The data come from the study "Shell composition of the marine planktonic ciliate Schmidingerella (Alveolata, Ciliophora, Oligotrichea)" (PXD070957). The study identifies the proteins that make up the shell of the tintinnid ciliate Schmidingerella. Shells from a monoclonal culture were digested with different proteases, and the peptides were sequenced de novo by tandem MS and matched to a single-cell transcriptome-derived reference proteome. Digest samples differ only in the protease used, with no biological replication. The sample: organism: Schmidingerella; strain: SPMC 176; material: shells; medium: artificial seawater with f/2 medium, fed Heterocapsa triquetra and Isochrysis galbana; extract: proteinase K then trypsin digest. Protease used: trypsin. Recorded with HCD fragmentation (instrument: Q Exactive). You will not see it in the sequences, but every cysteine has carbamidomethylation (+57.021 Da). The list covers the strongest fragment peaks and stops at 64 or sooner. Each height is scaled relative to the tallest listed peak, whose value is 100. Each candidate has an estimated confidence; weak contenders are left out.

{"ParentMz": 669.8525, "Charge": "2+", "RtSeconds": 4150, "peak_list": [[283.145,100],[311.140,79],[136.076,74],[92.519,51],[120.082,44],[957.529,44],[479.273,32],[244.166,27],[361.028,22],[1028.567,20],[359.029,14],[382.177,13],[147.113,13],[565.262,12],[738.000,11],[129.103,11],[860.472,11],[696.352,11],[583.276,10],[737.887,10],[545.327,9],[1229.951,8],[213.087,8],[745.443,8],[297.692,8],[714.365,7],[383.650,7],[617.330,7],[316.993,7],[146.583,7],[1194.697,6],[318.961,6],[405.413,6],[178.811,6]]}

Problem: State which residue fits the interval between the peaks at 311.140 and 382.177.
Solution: Spacing 71.037 -> alanine (A), residue mass 71.037.

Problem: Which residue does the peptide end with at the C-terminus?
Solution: K, that is, lysine.

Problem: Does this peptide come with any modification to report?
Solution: The answer is no.

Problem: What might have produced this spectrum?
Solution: YFAPDSLSTIPK
ID confidence: very strong

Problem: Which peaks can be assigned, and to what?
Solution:
mz,ion
147.113,y1
244.166,y2
545.327,y5
745.443,y7
860.472,y8
957.529,y9
479.273,y9++
1028.567,y10
311.140,b2
382.177,b3
129.103,y1-H2O
283.145,a2
213.087,PD internal
120.082,imm(F)
136.076,imm(Y)

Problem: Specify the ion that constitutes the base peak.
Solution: The annotation at m/z 283.145 is a2, which stands for the first 2 residues (YF), charge 1+, minus CO.

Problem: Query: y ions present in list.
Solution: y1, y2, y5, y7, y8, y9 and y10.

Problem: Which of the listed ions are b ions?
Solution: b2 and b3.